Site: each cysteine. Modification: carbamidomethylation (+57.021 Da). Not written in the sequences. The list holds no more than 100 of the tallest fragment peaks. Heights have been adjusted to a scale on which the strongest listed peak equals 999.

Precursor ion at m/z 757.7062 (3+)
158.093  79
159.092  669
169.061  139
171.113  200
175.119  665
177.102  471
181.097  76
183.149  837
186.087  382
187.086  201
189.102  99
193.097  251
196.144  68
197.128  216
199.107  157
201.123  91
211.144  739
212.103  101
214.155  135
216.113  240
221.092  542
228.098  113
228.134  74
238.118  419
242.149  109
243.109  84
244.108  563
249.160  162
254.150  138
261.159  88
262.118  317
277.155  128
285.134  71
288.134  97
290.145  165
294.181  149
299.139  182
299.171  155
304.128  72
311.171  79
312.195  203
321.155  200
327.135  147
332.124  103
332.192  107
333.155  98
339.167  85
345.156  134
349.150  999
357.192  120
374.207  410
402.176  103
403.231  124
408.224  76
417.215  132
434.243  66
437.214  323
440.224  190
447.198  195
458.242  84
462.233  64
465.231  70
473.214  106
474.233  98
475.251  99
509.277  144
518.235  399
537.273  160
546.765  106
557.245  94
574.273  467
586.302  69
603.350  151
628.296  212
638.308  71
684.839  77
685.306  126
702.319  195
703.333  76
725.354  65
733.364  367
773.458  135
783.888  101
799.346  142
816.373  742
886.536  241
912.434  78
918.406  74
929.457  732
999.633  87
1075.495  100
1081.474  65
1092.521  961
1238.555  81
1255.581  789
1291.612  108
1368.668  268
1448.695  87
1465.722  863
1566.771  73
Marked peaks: 175.12 y1+ +R | 290.15 y2+ +D | 437.21 y3+ +F | 574.27 y4+ +H | 816.37 y6+ +NQ | 929.46 y7+ +L | 465.23 y7++ | 1092.52 y8+ +Y | 546.77 y8++ | 1255.58 y9+ +Y | 628.30 y9++ | 1368.67 y10+ +L | 684.84 y10++ | 1465.72 y11+ +P | 733.36 y11++ | 1566.77 y12+ +T | 783.89 y12++ | 221.09 b2+ +YG | 349.15 b3+ +Q | 462.23 b4+ +L | 158.09 y1-NH3+ | 557.25 y4-NH3+ | 685.31 y5-NH3+ | 799.35 y6-NH3+ | 912.43 y7-NH3+ | 1075.50 y8-NH3+ | 1238.56 y9-NH3+ | 1448.70 y11-NH3+ | 332.12 b3-NH3+ | 193.10 a2+ | 321.16 a3+ | 171.11 internal LG | 181.10 internal TP-H2O | 183.15 internal PL-CO | 186.09 internal GQ | 199.11 internal TP | 211.14 internal PL | 214.16 internal QL-CO | 216.11 internal GW-CO | 228.13 internal LN | 242.15 internal QL | 243.11 internal NQ | 244.11 internal GW | 249.16 internal LY-CO | 277.16 internal LY | 285.13 internal HF | 288.13 internal WT | 299.14 internal YY-CO | 299.17 internal GQL | 327.14 internal YY | 345.16 internal GWT | 357.19 internal LGW | 374.21 internal PLY | 458.24 internal LGWT | 475.25 internal TPLY | 537.27 internal PLYY | 159.09 Imm-W
Possible sequences:
1. YGQLGWTPLYYLNQHFDR | confident
Mods: none | Chemical formula: C108H147N27O28 | Mass error: +2.6 ppm | Explained intensity: 72% | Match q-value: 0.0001 | Protein match: Trehalose-6-phosphate synthase (otsA, Q8XCE7) | Position in protein: 325-342 | Organism: Escherichia coli | Neutral mass: 2270.097 Da

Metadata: The sample was taken from Escherichia coli. The protease used was trypsin. Instrument and fragmentation method: Q Exactive, HCD.